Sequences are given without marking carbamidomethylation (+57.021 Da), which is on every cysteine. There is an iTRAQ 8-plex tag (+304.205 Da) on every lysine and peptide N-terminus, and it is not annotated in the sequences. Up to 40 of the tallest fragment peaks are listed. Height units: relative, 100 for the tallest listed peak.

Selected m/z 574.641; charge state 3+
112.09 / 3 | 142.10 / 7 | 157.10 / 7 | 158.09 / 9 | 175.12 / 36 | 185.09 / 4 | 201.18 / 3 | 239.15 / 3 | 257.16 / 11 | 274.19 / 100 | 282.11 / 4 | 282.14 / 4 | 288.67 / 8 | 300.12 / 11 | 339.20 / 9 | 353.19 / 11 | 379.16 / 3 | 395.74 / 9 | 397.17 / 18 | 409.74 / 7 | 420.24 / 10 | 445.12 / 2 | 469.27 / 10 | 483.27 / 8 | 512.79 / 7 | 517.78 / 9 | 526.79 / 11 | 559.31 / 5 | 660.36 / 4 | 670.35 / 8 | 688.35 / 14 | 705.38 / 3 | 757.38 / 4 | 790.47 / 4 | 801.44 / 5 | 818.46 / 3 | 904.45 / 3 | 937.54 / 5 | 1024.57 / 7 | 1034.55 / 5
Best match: DRELFSPPSDVR
Conf.: near certain
Formula: C68[13C]7H120N21[15N]O24
Intensity explained: 83%
Bond coverage: 8 of 11
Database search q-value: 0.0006
Source protein: tRNA (guanine(37)-N1)-methyltransferase (Trmt5, A6HC55)
Location: 61-72
Residues whose order the peaks leave open: P7-D10
Interpreted peaks:
112.09 / 3 = Imm-R-NH3 | 142.10 / 7 = unknown | 157.10 / 7 = int SP-CO | 158.09 / 9 = y(1)-NH3 | 175.12 / 36 = y(1) | 185.09 / 4 = int SP | 201.18 / 3 = unknown | 239.15 / 3 = unknown | 257.16 / 11 = y(2)-NH3 | 274.19 / 100 = y(2) | 282.11 / 4 = int PSD-H2O | 282.14 / 4 = int SPP | 288.67 / 8 = b(2)++ | 300.12 / 11 = int PSD | 339.20 / 9 = unknown | 353.19 / 11 = b(3)++ | 379.16 / 3 = unknown | 395.74 / 9 = unknown | 397.17 / 18 = int PPSD | 409.74 / 7 = b(4)++ | 420.24 / 10 = b(1) | 445.12 / 2 = unknown | 469.27 / 10 = unknown | 483.27 / 8 = b(5)++ | 512.79 / 7 = unknown | 517.78 / 9 = b(6)-H2O++ | 526.79 / 11 = b(6)++ | 559.31 / 5 = b(2)-NH3 | 660.36 / 4 = unknown | 670.35 / 8 = y(6) | 688.35 / 14 = b(3)-NH3 | 705.38 / 3 = b(3) | 757.38 / 4 = y(7) | 790.47 / 4 = a(4) | 801.44 / 5 = b(4)-NH3 | 818.46 / 3 = b(4) | 904.45 / 3 = y(8) | 937.54 / 5 = unknown | 1024.57 / 7 = unknown | 1034.55 / 5 = b(6)-H2O

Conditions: Organism: Rattus rattus. The proteins had been digested by trypsin. The mass spectrometer used was LTQ Orbitrap Velos, with HCD as the fragmentation method.